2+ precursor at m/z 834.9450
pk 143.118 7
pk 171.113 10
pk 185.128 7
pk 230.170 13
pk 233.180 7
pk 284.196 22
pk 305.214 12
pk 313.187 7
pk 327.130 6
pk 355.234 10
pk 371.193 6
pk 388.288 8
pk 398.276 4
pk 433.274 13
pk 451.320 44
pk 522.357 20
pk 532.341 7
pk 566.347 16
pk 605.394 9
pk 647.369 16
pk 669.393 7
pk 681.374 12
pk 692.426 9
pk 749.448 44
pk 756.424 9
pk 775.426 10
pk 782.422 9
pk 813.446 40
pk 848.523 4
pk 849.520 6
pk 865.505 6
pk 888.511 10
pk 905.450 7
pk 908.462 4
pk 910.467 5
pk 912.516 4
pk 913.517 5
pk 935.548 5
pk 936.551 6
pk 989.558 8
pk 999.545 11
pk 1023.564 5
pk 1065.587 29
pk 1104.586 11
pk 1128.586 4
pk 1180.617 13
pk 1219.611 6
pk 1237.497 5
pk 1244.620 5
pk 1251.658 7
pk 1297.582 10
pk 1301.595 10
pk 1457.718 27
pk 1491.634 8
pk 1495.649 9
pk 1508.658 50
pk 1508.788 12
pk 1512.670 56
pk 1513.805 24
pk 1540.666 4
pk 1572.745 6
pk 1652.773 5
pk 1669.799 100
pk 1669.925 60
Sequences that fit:
  GILAADESVGSM[+15.9949]AK[+304.2071] (confidence 99%)
Molecular formula: C64[13C]7H122N16[15N]2O25S
Precursor mass error: +1.8 ppm
Backbone bonds with an ion: 11 of 13
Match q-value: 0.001
Source protein: Fructose-bisphosphate aldolase (ALDOC, A0A9F2RCU9)
Residues: 38-51
Protein's organism: Python bivittatus
Measured neutral mass: 1667.875 Da
Residues the ladder does not order: G1-I2, A5-D6
Peak assignments: 749.448 y5-CH4SO, 451.320 y1, 813.446 y5, 284.196 b3, 522.357 y2, 305.214 cleaved tag, 999.545 y7, 171.113 b2, 355.234 b4, 756.424 y4, 692.426 y4-CH4SO, 605.394 y3-CH4SO, 143.118 a2, 669.393 y3, 371.193 int LAAD, 935.548 y7-CH4SO, 912.516 y6, 1128.586 y8

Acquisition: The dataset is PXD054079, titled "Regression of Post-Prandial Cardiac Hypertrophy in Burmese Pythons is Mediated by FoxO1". The biological material was derived from Python bivittatus. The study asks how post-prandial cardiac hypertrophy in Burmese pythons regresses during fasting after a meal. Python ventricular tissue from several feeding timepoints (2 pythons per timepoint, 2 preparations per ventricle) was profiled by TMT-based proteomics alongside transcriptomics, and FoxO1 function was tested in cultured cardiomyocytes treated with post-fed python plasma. Sample details: material: heart ventricle tissue; mixed: pooled feeding timepoints (TMT multiplex). Digestion enzyme: trypsin. MS used: Q Exactive HF-X. Fragments with a clear isotope pattern were recalculated as singly charged ions.